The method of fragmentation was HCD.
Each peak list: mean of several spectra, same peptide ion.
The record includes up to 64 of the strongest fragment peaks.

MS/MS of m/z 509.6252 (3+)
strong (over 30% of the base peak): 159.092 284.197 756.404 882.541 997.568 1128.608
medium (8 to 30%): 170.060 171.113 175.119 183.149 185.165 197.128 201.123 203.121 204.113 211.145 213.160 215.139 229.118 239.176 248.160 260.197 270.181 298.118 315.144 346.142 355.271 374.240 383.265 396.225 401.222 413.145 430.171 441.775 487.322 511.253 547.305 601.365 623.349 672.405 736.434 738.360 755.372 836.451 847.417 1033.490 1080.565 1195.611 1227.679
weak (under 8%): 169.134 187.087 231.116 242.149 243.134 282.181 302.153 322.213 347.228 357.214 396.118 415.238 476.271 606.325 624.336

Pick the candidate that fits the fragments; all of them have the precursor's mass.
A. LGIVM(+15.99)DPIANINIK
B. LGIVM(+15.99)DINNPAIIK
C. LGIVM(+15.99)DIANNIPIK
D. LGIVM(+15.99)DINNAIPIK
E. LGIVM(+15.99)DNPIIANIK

Chosen: A (LGIVM(+15.99)DPIANINIK). Ion types: b and y; matched: 11 for A, 7 for B, 7 for C, 7 for D and 8 for E.

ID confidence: 99%
Interpreted peaks:
882.541 → y8
284.197 → b3
997.568 → y9
672.405 → y6
355.271 → a4
270.181 → internal-GIV
171.113 → b2
374.240 → y3
383.265 → b4
601.365 → y5
396.225 → internal-PIAN
487.322 → y4
260.197 → y2
441.775 → y8^2
623.349 → internal-PIANIN
357.214 → y3-NH3
282.181 → internal-PIA